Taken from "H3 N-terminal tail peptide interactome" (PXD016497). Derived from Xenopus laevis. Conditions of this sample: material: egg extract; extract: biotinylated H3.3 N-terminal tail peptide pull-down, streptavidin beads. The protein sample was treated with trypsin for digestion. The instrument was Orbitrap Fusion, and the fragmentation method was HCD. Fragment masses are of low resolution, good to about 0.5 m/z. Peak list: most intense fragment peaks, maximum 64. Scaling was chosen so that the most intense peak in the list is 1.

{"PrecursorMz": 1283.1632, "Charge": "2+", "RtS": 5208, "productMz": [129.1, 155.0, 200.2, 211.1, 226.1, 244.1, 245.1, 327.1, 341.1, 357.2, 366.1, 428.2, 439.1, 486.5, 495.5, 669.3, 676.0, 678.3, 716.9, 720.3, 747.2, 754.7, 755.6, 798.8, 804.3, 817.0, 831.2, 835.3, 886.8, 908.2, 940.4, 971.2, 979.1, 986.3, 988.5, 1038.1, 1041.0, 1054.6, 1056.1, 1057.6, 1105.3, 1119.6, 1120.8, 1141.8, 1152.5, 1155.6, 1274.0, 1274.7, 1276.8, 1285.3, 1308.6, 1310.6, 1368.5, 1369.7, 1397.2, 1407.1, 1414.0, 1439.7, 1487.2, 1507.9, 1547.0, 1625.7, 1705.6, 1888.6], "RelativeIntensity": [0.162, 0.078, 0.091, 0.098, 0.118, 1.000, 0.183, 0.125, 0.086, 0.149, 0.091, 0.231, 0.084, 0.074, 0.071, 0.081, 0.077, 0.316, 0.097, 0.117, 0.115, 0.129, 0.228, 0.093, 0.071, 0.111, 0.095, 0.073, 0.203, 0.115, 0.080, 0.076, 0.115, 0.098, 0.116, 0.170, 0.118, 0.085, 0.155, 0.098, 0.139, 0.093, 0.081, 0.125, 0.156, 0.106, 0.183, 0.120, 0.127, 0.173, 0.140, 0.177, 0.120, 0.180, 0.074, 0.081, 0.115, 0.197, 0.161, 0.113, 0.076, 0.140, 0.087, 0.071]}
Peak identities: 129.1 y1-H2O, 200.2 a2, 211.1 b2-NH3, 226.1 y2-H2O, 244.1 y2, 327.1 b3, 357.2 y3, 428.2 y4, 439.1 b4-NH3, 669.3 b7, 676.0 b13-H2O²⁺, 678.3 y6, 720.3 b14²⁺, 804.3 b16-H2O²⁺, 940.4 y8, 1152.5 b11, 1274.0 precursor-H2O²⁺, 1308.6 y12-H2O, 1368.5 b13, 1439.7 b14, 1625.7 b16
Sequences that fit:
1) NIVEAAAVRDISEASVFDSYALPK (0.99)
Chemical formula: C114H181N29O38; Calculated monoisotopic mass: 2564.3122 Da; Explained intensity: 43%; Bonds covered: 10 of 23; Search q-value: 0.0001; Residues whose order the peaks leave open: N1-V3, E4-A7, V8-I11, S12-E13, S15-V16, F17-D18, S19-Y20, P23-K24